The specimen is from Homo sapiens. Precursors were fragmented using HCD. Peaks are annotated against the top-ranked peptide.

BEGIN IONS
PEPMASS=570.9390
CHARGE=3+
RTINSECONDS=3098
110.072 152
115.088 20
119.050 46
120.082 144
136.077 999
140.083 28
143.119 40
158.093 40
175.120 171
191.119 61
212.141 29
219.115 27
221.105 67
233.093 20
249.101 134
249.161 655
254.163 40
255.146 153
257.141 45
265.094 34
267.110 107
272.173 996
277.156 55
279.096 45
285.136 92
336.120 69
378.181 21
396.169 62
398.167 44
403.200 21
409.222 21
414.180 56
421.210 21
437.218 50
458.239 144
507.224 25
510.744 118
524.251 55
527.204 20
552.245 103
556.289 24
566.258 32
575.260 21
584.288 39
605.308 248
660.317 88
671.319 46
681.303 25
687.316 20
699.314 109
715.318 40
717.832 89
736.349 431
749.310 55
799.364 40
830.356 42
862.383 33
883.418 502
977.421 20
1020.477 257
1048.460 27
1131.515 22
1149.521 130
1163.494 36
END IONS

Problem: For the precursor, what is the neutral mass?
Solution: 1709.795 Da, where the mass equals 3 times (m/z − 1.00728).

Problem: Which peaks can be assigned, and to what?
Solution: 136.077 -> Imm-Y, 272.173 -> y2, 249.161 -> a2, 883.418 -> y7, 736.349 -> y6, 1020.477 -> y8, 605.308 -> y5, 175.120 -> y1, 255.146 -> y2-NH3, 110.072 -> Imm-H, 120.082 -> Imm-F, 458.239 -> y4, 249.101 -> internal EH-H2O, 1149.521 -> y9, 510.744 -> y8^2, 267.110 -> internal EH, 285.136 -> internal HF, 717.832 -> y12^2, 660.317 -> y11^2, 336.120 -> internal YDG, 396.169 -> internal EHF-H2O, 414.180 -> internal EHF, 277.156 -> b2, 437.218 -> internal GIEH, 257.141 -> internal HF-CO, 254.163 -> y2-H2O, 799.364 -> y13^2, 158.093 -> y1-NH3, 566.258 -> y9-H2O^2, 1131.515 -> y9-H2O, 575.260 -> y9^2

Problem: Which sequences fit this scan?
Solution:
- LYDGIEHFMFGEPR | 99%

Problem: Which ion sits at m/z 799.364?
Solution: m/z 799.364: y13^2, the last 13 residues (YDGIEHFMFGEPR), charge 2+.

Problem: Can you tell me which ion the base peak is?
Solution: The peak at m/z 136.077 comes from Imm-Y, that is, the immonium ion of tyrosine.